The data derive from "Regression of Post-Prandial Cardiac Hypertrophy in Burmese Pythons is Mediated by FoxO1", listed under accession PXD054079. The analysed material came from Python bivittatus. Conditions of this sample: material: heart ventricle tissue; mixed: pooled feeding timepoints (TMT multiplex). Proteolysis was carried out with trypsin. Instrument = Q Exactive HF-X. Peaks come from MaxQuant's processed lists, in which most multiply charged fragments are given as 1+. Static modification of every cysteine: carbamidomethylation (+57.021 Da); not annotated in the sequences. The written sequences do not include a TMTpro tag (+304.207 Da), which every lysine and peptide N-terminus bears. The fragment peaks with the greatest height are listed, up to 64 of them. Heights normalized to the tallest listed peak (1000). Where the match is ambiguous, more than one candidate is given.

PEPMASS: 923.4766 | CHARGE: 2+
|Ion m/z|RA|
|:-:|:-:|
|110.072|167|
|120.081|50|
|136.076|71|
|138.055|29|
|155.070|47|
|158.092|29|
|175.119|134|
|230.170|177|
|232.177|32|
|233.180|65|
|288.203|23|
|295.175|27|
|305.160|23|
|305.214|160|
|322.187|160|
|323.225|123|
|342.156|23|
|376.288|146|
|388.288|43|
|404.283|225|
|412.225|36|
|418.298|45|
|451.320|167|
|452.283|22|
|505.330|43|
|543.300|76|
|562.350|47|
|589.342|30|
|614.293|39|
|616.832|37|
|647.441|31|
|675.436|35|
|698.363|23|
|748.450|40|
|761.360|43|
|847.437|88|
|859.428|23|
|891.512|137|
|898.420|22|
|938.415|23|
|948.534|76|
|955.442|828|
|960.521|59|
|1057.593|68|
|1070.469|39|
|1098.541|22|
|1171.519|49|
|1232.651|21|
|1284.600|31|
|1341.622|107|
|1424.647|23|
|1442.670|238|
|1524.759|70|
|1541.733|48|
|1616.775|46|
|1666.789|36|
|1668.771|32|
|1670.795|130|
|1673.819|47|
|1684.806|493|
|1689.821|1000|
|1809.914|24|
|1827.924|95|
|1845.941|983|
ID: VTGLTDGHFYEFR
Chance of being right: 0.99
Mods: only the fixed ones | Formula: C79[13C]7H125N19[15N]2O24 | Theoretical neutral mass: 1844.9382 Da | Matched intensity: 57% | Backbone bonds with an ion: 12 of 12 | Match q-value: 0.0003 | Protein match: Titin (TTN, A0A9F5I8Y1) | Position in protein: 24256-24268 | Neutral mass: 1844.939 Da | Order not shown by the fragments: none
Fragment annotation:
110.072  imm H
120.081  imm F
136.076  imm Y
158.092  y1-NH3
175.119  y1
305.160  y2-NH3
305.214  intact tag
322.187  y2
342.156  internal GHF
376.288  a1
404.283  b1
505.330  b2
543.300  b8++
562.350  b3
614.293  y4
616.832  b9++
647.441  a4
675.436  b4
698.363  b10++
761.360  y5
891.512  b6
898.420  y6
938.415  y7-NH3
948.534  b7
955.442  y7
1070.469  y8
1171.519  y9
1232.651  b9
1284.600  y10
1341.622  y11
1424.647  y12-H2O
1442.670  y12
1524.759  b11
1845.941  p